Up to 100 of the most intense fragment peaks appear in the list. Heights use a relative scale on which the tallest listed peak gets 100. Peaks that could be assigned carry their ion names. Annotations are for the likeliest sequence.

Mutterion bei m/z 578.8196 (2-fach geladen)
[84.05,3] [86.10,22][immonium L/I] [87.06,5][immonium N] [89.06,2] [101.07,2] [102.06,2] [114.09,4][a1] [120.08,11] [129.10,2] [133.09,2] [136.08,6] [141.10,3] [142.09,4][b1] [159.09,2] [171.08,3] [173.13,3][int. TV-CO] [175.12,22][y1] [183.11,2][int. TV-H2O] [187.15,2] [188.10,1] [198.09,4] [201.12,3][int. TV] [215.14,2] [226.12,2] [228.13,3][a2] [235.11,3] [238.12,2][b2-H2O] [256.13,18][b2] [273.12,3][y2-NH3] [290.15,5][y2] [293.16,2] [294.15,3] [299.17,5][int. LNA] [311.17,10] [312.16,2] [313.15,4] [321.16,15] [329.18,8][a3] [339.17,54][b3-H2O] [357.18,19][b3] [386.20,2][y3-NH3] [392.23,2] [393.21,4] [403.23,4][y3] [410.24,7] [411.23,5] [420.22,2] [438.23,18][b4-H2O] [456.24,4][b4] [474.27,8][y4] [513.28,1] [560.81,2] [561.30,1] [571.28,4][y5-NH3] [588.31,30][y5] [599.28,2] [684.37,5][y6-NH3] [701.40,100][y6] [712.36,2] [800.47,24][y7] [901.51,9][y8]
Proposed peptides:
#1 (fo)-LNTVLNALDR	strong
PTMs: formylation on the N-terminus
Calculated mass: 1155.6248 Da
Mass error: -0.1 ppm
Bond coverage: 9 of 9
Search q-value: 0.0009
Taxon: Sordaria macrospora
Neutral mass: 1155.625 Da
Order taken from the database: none

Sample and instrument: The sample was prepared from Sordaria macrospora. Recorded for this sample: material: mycelium; medium: biomalt maize medium (BMM), liquid; time: 3 days growth; extract: anti-TagRFP-T pulldown, in-gel tryptic digest. For digestion, trypsin was used. Acquisition instrument: Q Exactive HF. The peak lists were processed by MaxQuant, which moves fragments of known charge to their 1+ m/z.